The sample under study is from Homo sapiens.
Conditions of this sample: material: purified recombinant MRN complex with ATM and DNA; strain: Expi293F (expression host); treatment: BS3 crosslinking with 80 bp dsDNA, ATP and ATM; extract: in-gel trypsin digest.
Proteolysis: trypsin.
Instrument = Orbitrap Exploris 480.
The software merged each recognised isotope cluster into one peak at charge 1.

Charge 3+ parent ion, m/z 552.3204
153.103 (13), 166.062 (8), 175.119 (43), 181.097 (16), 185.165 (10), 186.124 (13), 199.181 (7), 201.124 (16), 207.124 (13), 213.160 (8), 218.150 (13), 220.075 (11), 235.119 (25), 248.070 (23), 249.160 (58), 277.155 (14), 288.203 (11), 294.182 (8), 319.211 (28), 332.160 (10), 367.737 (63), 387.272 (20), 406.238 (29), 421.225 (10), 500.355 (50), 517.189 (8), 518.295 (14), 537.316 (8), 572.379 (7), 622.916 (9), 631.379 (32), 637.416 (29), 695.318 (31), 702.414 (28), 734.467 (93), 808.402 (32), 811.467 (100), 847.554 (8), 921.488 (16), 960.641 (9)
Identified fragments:
ion	m/z
y1	175.119
int(VL-CO)	185.165
int(PH-CO)	207.124
int(VL)	213.160
a2	220.075
int(PH)	235.119
b2	248.070
y2	288.203
y5++	319.211
y6++	367.737
y3	387.272
y4	500.355
y10++	622.916
y5	637.416
b5	695.318
y6	734.467
b6	808.402
y7	847.554
b7	921.488
y8	960.641
Candidate: SC(cam)YK(cam)VLIPHLVIR - 75%